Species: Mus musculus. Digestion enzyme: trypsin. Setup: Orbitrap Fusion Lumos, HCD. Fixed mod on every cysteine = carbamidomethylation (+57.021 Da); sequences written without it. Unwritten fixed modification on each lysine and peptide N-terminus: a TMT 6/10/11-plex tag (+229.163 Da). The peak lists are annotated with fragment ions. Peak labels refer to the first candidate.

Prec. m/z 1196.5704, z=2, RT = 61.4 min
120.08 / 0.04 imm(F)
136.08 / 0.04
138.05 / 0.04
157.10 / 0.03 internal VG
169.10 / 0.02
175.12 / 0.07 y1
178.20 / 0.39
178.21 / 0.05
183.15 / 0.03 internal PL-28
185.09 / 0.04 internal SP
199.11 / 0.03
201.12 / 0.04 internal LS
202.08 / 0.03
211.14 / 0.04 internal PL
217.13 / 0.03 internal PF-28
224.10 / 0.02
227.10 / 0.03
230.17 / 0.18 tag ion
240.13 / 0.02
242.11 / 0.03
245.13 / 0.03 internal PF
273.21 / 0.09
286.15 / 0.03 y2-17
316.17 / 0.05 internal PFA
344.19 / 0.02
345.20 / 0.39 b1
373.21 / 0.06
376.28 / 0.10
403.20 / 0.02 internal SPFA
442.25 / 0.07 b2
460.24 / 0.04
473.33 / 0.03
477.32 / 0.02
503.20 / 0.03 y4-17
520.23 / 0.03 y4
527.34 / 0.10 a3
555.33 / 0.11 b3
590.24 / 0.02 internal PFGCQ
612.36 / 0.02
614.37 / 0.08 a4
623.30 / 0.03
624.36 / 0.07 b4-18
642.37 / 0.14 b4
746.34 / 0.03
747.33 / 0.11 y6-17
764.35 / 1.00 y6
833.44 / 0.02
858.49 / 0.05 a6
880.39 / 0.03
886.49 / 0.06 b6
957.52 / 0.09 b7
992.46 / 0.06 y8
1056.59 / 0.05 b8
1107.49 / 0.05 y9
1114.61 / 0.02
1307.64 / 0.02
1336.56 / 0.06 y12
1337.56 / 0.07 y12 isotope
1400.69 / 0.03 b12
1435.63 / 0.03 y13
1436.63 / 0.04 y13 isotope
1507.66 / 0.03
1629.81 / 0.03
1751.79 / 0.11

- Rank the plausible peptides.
  DPLSPFAVGGDDLDPFGCQR 99%

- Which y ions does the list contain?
  y1, y4, y6, y8, y9, y12 and y13.

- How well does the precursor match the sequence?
  -4.4 ppm, based on a calculated m/z of 1196.5757.

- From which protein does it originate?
  Proteasome inhibitor PI31 subunit (Psmf1, Q8BHL8), residues 186 to 205.

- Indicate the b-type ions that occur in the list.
  b1, b2, b3, b4, b6, b7, b8 and b12.